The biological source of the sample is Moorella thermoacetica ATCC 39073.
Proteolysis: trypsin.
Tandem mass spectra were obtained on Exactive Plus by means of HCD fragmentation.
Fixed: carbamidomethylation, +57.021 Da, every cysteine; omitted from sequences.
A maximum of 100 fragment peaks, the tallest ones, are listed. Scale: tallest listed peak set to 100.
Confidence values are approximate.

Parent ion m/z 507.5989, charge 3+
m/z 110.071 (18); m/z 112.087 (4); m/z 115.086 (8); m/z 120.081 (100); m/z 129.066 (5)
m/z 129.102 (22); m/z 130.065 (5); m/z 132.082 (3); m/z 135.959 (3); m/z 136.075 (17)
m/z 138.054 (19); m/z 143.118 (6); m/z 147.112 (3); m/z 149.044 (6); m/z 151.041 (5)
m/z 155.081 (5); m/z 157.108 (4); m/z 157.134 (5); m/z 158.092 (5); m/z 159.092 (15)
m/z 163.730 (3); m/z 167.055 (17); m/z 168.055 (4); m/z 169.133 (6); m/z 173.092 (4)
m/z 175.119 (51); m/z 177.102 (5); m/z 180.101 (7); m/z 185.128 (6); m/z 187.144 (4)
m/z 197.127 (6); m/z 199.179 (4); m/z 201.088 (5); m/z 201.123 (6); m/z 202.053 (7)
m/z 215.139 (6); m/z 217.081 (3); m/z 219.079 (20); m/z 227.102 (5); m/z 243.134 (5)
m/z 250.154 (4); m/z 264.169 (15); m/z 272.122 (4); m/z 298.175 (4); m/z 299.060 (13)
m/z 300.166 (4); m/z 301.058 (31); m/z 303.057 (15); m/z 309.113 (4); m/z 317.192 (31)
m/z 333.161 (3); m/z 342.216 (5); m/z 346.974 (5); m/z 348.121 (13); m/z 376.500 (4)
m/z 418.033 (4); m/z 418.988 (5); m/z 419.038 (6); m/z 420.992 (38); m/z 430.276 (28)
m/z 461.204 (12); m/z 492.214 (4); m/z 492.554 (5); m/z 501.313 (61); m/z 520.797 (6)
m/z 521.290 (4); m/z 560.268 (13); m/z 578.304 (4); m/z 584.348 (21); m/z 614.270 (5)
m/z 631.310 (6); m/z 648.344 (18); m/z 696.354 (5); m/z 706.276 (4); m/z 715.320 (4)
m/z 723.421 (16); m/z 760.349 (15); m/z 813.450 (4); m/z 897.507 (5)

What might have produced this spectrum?
AM[Oxidation]ELVAELM[Oxidation]AIAAR
Match confidence: 0.99
Also possible: n/a

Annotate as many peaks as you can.
112.09 [imm(R-NH3)]; 155.08 [b(2)-CH4SO]; 157.11 [y(1)-H2O]; 158.09 [y(1)-NH3]; 175.12 [y(1)]; 219.08 [b(2)]; 300.17 [y(3)-NH3]; 317.19 [y(3)]; 348.12 [b(3)]; 430.28 [y(4)]; 461.20 [b(4)]; 501.31 [y(5)]; 560.27 [b(5)]; 584.35 [y(6)-CH4SO]; 631.31 [b(6)]; 648.34 [y(6)]; 696.35 [b(7)-CH4SO]; 760.35 [b(7)]; 897.51 [y(9)-CH4SO]

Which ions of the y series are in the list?
y1, y3, y4, y5 and y6.